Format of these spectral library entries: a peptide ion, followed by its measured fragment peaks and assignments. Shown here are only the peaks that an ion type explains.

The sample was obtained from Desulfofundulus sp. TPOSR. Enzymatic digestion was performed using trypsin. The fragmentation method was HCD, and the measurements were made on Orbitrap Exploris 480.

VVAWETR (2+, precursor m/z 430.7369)
662.327 999 "y5"; 171.150 450 "a2"; 199.146 248 "b2"; 175.120 240 "y1"; 591.293 178 "y4"; 761.398 157 "y6"; 276.169 126 "y2"; 259.145 63 "y2-NH3"
ID confidence: 99%

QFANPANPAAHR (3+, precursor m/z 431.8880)
551.307 999 "y5"; 175.120 734 "y1"; 461.214 620 "b4"; 665.354 593 "y6"; 443.204 512 "b4-H2O"; 120.081 392 "imm(F)"; 276.156 288 "y5^2"; 417.223 284 "y8^2"; 383.215 273 "y3"; 454.250 265 "y4";
110.072 249 "imm(H)"; 283.142 205 "internal-ANP"; 397.183 188 "internal-NPAN"; 186.089 171 "internal-AN"; 141.103 138 "internal-PA-CO"; 158.092 133 "y1-NH3"; 169.098 124 "internal-PA"; 212.104 98 "internal-NP"
ID confidence: 99%

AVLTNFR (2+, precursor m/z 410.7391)
650.364 999 "y5"; 143.118 726 "a2"; 537.280 496 "y4"; 171.113 252 "b2"; 436.232 125 "y3"; 632.354 102 "y5-H2O"; 175.119 64 "y1"; 633.344 53 "y5-NH3"; 120.081 52 "imm(F)"; 185.165 32 "internal-VL-CO";
187.144 31 "internal-LT-CO"; 305.159 30 "y2-NH3"; 419.204 28 "y3-NH3"; 749.425 28 "y6"; 322.187 27 "y2"; 325.686 23 "y5^2"; 366.215 21 "y6-H2O^2"; 215.140 21 "internal-LT"; 316.680 21 "y5-H2O^2"; 520.255 20 "y4-NH3";
519.268 17 "y4-H2O"; 284.198 16 "b3"; 329.184 13 "internal-LTN"; 213.162 13 "internal-VL"
ID confidence: 99%